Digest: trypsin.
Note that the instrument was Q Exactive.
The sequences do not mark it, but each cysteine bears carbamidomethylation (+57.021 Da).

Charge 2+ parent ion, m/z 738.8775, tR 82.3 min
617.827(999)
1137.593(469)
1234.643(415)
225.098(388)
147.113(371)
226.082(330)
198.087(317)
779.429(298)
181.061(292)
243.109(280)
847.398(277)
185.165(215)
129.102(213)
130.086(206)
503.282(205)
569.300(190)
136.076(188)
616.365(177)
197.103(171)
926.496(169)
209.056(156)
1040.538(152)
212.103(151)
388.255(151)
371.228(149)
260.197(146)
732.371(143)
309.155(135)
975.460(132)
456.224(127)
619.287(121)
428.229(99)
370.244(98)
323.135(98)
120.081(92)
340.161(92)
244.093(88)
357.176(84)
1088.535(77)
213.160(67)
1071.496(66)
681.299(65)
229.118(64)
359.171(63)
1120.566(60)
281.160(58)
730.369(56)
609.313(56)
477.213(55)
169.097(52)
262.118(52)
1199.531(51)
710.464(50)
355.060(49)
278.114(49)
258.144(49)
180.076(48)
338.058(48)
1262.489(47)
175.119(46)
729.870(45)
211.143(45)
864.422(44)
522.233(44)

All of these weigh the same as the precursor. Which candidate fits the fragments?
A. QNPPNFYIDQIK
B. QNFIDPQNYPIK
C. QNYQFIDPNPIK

A, i.e. QNPPNFYIDQIK. Looking at matched b and y ions, we get 14 for A, 5 for B and 6 for C.

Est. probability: 99%
Fragment assignments: 617.83 y10(2+), 1137.59 y9, 1234.64 y10, 225.10 b2-18, 147.11 y1, 226.08 b2-17, 779.43 y6, 243.11 b2, 129.10 y1-18, 130.09 y1-17, 503.28 y4, 569.30 y9(2+), 136.08 Y immonium, 616.37 y5, 926.50 y7, 1040.54 y8, 212.10 NP internal, 388.26 y3, 371.23 y3-17, 260.20 y2, 732.37 PPNFYI internal, 309.16 NPP internal, 456.22 PPNF internal, 619.29 PPNFY internal, 370.24 y3-18, 323.14 b3-17, 120.08 F immonium, 340.16 b3, 244.09 DQ internal, 357.18 IDQ internal, 1071.50 b9-18, 681.30 b6-17, 229.12 ID internal, 359.17 PNF internal, 1120.57 y9-17, 730.37 prec-17(2+), 609.31 y10-17(2+), 262.12 NF internal, 729.87 prec-18(2+), 522.23 PNFY internal